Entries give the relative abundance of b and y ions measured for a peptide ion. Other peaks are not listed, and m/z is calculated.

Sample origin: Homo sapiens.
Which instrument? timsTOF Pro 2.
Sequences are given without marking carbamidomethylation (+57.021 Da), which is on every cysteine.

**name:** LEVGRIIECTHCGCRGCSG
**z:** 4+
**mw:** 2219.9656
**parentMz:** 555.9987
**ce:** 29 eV
mz | norm. int. | label
243.134 | 532 | b2
536.225 | 677 | y5
576.211 | 975 | y10^2
656.226 | 685 | y11^2
668.409 | 451 | b6
696.255 | 894 | y6
720.747 | 999 | y12^2
753.277 | 644 | y7
777.289 | 685 | y13^2
833.831 | 935 | y14^2
913.307 | 451 | y8
1050.366 | 516 | y9

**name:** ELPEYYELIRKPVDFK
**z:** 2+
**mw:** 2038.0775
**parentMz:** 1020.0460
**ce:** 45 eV
mz | norm. int. | label
294.181 | 723 | y2
469.229 | 468 | b4
605.329 | 882 | y5
733.424 | 819 | y6
795.356 | 819 | b6
889.525 | 999 | y7
1002.609 | 680 | y8
1037.483 | 202 | b8
1150.567 | 638 | b9
1306.668 | 96 | b10

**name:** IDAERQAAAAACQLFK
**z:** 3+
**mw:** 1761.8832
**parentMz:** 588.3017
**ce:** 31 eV
mz | norm. int. | label
294.181 | 364 | y2
383.699 | 541 | y6^2
392.701 | 704 | b7^2
407.265 | 413 | y3
428.220 | 876 | b8^2
535.324 | 256 | y4
667.854 | 807 | y12^2
695.354 | 394 | y5
713.358 | 428 | b6
732.375 | 266 | y13^2
766.392 | 945 | y6
767.893 | 443 | y14^2
784.395 | 433 | b7
825.407 | 999 | y15^2
837.429 | 526 | y7
855.432 | 409 | b8
908.466 | 394 | y8
926.469 | 118 | b9
979.503 | 477 | y9
997.506 | 44 | b10
1068.543 | 477 | b11
1356.632 | 251 | b13

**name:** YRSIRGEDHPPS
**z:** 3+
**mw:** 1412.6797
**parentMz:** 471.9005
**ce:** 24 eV
mz | norm. int. | label
203.103 | 316 | y2
300.155 | 589 | y3
489.244 | 525 | b8^2
557.773 | 999 | b9^2
606.299 | 435 | b10^2
738.305 | 417 | y7
862.453 | 234 | b7
977.480 | 251 | b8

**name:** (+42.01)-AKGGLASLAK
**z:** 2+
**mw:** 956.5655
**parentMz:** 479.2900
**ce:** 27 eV
mz | norm. int. | label
356.193 | 999 | b4
418.266 | 430 | y4
469.277 | 798 | b5
489.303 | 520 | y5
540.314 | 652 | b6
627.346 | 611 | b7
659.409 | 125 | y7
716.430 | 819 | y8
811.467 | 687 | b9
844.525 | 624 | y9

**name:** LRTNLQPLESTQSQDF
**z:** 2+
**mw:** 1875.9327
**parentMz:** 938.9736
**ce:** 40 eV
mz | norm. int. | label
281.113 | 236 | y2
409.172 | 183 | y3
496.204 | 406 | y4
598.367 | 262 | b5
624.262 | 216 | y5
725.310 | 377 | y6
726.426 | 999 | b6
812.342 | 113 | y7
823.478 | 140 | b7
936.562 | 238 | b8
941.385 | 133 | y8
1054.469 | 203 | y9
1065.605 | 231 | b9
1151.521 | 432 | y10
1152.637 | 41 | b10
1253.685 | 116 | b11
1279.580 | 109 | y11
1381.743 | 199 | b12
1392.664 | 153 | y12
1468.775 | 22 | b13

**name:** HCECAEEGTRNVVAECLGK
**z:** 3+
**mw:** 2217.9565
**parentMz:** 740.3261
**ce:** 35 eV
mz | norm. int. | label
204.134 | 461 | y2
298.097 | 736 | b2
427.139 | 642 | b3
606.292 | 450 | y5
623.832 | 532 | y11^2
652.343 | 590 | y12^2
658.207 | 298 | b5
672.756 | 427 | b11^2
677.329 | 508 | y6
722.291 | 689 | b12^2
771.825 | 508 | b13^2
776.397 | 210 | y7
781.386 | 999 | y14^2
787.250 | 321 | b6
871.865 | 660 | b15^2
875.466 | 765 | y8
896.919 | 543 | y16^2
916.292 | 479 | b7
951.880 | 438 | b16^2
961.441 | 427 | y17^2
1008.422 | 689 | b17^2
1036.933 | 391 | b18^2
1041.456 | 596 | y18^2